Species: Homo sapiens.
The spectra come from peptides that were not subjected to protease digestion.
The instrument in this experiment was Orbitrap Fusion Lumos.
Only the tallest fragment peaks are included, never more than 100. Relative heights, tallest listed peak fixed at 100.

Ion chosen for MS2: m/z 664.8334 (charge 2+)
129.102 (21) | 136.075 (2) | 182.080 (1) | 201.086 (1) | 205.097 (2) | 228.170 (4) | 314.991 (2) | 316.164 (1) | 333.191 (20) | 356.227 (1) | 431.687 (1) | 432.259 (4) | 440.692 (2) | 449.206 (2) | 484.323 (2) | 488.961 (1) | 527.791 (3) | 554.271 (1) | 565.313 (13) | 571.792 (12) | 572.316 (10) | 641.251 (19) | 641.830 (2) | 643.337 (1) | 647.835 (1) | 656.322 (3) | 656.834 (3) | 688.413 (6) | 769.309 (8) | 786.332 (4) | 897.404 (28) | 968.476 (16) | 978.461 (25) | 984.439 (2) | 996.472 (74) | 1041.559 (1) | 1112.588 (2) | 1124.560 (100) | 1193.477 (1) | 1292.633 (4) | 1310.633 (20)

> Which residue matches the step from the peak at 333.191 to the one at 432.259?
The gap equals 99.068 and corresponds to valine (V), which has a residue mass of 99.068.

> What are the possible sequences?
1) (-17.03)-QEREDQKVKW (prob. 99%)

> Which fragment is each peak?
205.097 = y1; 228.170 = KV internal; 316.164 = y2-NH3; 333.191 = y2; 356.227 = QKV internal; 432.259 = y3; 440.692 = b7-NH3 2+; 449.206 = b7 2+; 484.323 = QKVK internal; 554.271 = b9-NH3 2+; 641.251 = b5; 656.322 = prec-NH3 2+; 688.413 = y5; 769.309 = b6; 897.404 = b7; 968.476 = a8; 978.461 = b8-H2O; 996.472 = b8; 1124.560 = b9

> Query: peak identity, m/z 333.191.
It is y2 at m/z 333.191: the last 2 residues (KW), charge 1+.

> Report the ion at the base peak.
m/z 1124.560 corresponds to b9, i.e. the first 9 residues (QEREDQKVK), charge 1+.

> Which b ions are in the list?
b5, b6, b7, b8 and b9.